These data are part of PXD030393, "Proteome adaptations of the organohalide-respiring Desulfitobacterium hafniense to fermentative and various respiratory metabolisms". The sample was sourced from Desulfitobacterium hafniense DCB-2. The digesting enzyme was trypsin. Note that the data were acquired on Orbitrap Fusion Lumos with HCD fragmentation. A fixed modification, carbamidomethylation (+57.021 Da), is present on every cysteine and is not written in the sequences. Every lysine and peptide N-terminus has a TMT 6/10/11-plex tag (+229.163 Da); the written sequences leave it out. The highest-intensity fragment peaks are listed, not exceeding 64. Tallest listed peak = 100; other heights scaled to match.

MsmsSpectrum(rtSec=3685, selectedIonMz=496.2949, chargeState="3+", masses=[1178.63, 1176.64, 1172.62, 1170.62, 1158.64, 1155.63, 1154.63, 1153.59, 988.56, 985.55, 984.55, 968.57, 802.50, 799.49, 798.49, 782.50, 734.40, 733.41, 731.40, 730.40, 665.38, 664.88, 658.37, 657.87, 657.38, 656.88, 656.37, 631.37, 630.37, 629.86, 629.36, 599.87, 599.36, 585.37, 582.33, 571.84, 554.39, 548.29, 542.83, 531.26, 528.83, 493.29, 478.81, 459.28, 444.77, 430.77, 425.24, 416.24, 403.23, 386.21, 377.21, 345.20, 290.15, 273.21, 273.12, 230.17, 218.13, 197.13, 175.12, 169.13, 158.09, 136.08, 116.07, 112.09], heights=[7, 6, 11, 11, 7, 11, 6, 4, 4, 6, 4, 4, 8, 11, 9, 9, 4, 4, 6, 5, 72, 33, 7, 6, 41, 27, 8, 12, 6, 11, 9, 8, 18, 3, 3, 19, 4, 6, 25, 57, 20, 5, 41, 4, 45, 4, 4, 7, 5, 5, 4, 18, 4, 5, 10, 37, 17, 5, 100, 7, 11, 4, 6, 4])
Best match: DADKPVLDR, 0.99
Modified residues: only the fixed ones; Theoretical neutral mass: 1485.8557 Da; Precursor mass error: +4.8 ppm; Bond coverage: 8 of 8; Taxon: Desulfitobacterium hafniense; Residues whose order the peaks leave open: none
Ion assignments: 175.12 is y1 | 531.26 is b3 | 444.77 is b4²⁺ | 478.81 is y6²⁺ | 657.38 is b8²⁺+i | 230.17 is whole tag | 656.88 is b8²⁺ | 542.83 is b6²⁺ | 571.84 is y8²⁺ | 599.36 is y5 | 345.20 is b1 | 158.09 is y1-NH3 | 273.12 is y2-NH3 | 169.13 is int PV-CO | 416.24 is b2 | 386.21 is y3-NH3 | 197.13 is int PV | 493.29 is b5²⁺ | 403.23 is y3 | 112.09 is Imm-R-NH3 | 290.15 is y2 | 425.24 is int PVLD | 554.39 is int KPV | 582.33 is y5-NH3